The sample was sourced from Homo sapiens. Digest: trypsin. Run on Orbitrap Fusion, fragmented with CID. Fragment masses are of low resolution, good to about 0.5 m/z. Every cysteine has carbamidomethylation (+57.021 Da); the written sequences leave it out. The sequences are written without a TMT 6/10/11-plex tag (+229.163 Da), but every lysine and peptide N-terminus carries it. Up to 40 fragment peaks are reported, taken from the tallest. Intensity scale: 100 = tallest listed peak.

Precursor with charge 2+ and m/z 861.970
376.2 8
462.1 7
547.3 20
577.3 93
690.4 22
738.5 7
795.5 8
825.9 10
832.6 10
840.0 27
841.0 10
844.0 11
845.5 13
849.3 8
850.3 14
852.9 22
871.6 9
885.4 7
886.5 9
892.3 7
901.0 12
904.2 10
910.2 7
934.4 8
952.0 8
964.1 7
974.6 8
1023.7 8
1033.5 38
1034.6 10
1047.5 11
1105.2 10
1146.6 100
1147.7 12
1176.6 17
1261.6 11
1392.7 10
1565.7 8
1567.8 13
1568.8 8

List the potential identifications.
TMDLPFLEASTLR
Match confidence: 99%

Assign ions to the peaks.
y5 at 547.3, y9 at 1033.5, y10 at 1146.6, y11 at 1261.6, y12 at 1392.7, b2 at 462.1, b3 at 577.3, b4 at 690.4, b6 at 934.4, b7 at 1047.5, b8 at 1176.6, p-H2O(2+) at 852.9, y9 M+1 at 1034.6, y10 M+1 at 1147.7

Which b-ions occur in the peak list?
b2, b3, b4, b6, b7 and b8.

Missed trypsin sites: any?
Count: 0.

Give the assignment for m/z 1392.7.
At m/z 1392.7 the ion is y12, which denotes the last 12 residues (MDLPFLEASTLR), charge 1+.